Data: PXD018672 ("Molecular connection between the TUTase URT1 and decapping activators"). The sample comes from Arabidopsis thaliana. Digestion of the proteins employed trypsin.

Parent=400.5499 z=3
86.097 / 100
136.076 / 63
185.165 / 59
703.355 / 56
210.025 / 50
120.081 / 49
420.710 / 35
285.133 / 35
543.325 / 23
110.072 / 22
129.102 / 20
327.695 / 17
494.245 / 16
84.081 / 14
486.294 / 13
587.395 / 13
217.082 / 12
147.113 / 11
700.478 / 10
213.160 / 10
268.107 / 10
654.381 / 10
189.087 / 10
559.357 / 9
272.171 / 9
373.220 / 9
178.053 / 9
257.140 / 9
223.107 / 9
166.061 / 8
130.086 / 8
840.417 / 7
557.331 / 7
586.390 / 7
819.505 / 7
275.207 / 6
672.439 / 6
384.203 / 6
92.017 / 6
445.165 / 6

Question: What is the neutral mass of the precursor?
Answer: Taking the proton mass 1.00728 off the m/z and then multiplying by 3 gives 1198.628 Da.

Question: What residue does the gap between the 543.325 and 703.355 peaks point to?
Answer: The spacing comes out at 160.030. That corresponds to cysteine (C) with carbamidomethylation, residue mass 160.031.

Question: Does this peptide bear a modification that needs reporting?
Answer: Yes, the following: carbamidomethylation on C5.

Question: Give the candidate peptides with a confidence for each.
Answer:
#1 LVFHC[+57.0215]GITPR	99%

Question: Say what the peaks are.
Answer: y2 at 272.171, y3 at 373.220, y5 at 543.325, y6 at 703.355, y7 at 840.417, y7++ at 420.710, y8++ at 494.245, b2 at 213.160, a2 at 185.165, int FH-CO at 257.140, int FH at 285.133, int VFH at 384.203, int FHC[+57.0215] at 445.165, imm. L/I at 86.097, imm. H at 110.072, imm. F at 120.081

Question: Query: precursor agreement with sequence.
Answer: The theoretical value, m/z 400.5500, yields a relative error of -0.2 ppm.

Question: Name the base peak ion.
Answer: That's imm. L/I at m/z 86.097, in other words the immonium ion of leucine or isoleucine.

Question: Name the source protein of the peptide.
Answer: CCR4-NOT transcription complex subunit 11 (AN1_LOCUS22628, A0A654G253), residues 300 to 309; number of other genes with the same peptide: 5.

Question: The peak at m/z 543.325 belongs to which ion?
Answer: Identity of m/z 543.325: y5 - the last 5 residues (GITPR), charge 1+.